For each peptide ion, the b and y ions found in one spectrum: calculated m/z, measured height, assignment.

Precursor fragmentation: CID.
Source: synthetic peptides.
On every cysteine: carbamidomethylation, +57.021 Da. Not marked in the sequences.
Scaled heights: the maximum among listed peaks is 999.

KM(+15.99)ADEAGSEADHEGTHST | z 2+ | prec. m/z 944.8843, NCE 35
344.156 38 y(3)+
347.175 25 b(3)+
445.204 25 y(4)+
462.202 190 b(4)+
502.226 202 y(5)+
591.244 63 b(5)+
631.268 164 y(6)+
649.766 25 y(13)++
662.281 76 b(6)+
714.287 25 y(14)++
719.303 51 b(7)+
768.327 999 y(7)+
771.801 51 y(15)++
773.310 51 b(15)++
806.335 25 b(8)+
807.319 63 y(16)++
841.839 658 b(16)++
880.837 468 y(17)++
883.354 177 y(8)+
885.355 493 b(17)++
954.391 139 y(9)+
1006.415 114 b(10)+
1083.434 101 y(10)+
1121.442 658 b(11)+
1170.466 101 y(11)+
1227.487 392 y(12)+
1258.500 202 b(12)+
1298.524 316 y(13)+
1387.543 240 b(13)+
1427.567 354 y(14)+
1444.564 25 b(14)+
1542.594 89 y(15)+
1545.612 114 b(15)+
1613.631 126 y(16)+

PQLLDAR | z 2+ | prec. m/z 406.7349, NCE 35
175.119 30 y(1)+
226.119 260 b(2)+
246.156 999 y(2)+
339.203 100 b(3)+
361.183 50 y(3)+
452.287 30 b(4)+
474.267 120 y(4)+
567.314 709 b(5)+
587.351 410 y(5)+
715.410 50 y(6)+

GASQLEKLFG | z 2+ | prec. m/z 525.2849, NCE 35
216.098 10 b(3)+
223.108 200 y(2)+
336.192 30 y(3)+
414.235 100 b(8)++
417.740 20 y(7)++
457.241 60 b(5)+
461.256 110 y(8)++
464.287 40 y(4)+
487.769 999 b(9)++
496.774 60 y(9)++
586.283 40 b(6)+
593.329 90 y(5)+
706.413 50 y(6)+
714.378 50 b(7)+
827.462 519 b(8)+

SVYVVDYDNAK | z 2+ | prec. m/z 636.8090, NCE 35
187.108 30 b(2)+
305.645 80 y(5)++
332.193 50 y(3)+
350.171 300 b(3)+
447.220 110 y(4)+
449.239 390 b(4)+
543.759 979 y(9)++
548.308 270 b(5)+
593.293 50 y(10)++
610.283 190 y(5)+
663.335 80 b(6)+
725.310 649 y(6)+
824.378 999 y(7)+
826.398 70 b(7)+
923.447 340 y(8)+
941.425 60 b(8)+
1055.468 20 b(9)+
1086.510 470 y(9)+
1126.505 60 b(10)+